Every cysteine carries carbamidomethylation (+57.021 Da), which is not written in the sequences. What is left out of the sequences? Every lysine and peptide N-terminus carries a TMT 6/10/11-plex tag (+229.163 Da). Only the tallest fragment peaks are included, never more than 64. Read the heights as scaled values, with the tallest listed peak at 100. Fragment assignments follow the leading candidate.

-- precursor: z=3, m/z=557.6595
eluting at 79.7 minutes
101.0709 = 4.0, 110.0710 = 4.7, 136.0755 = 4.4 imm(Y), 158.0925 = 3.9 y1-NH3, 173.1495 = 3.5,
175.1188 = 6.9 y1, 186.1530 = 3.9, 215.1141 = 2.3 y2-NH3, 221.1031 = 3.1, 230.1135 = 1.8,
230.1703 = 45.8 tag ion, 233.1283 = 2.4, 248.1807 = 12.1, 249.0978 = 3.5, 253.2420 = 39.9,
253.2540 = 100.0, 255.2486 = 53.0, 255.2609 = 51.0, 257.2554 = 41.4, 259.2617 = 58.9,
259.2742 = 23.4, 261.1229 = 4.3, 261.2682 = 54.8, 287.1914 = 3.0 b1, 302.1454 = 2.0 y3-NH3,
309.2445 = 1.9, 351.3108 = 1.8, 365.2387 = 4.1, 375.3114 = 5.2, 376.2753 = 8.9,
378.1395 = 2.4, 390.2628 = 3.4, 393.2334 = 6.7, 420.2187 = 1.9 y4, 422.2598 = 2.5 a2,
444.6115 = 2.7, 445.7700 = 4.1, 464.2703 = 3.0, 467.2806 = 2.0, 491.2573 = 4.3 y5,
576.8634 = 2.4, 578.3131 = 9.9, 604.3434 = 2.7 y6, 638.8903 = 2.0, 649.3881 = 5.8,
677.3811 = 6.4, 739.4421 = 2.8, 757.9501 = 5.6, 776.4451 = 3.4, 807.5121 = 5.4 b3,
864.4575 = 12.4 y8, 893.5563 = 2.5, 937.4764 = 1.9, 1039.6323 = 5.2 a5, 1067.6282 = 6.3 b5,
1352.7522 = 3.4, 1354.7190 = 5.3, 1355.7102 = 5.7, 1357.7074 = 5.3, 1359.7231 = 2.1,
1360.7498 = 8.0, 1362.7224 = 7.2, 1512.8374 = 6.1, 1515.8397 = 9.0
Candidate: GYKPYIATSGR
Certainty: 90%
PTMs: only the fixed ones
Molecular formula: C71[13C]8H125N17[15N]2O20
Mass error: +0.6 ppm
Matched intensity: 15%
Neutral mass: 1669.957 Da
Order not shown by the fragments: Y2-K3, P4-Y5, T8-G10

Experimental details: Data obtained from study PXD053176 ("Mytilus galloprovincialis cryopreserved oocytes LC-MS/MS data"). Species of origin: Mytilus galloprovincialis. The enzyme used for digestion was trypsin. Spectra were acquired on LTQ Orbitrap Elite.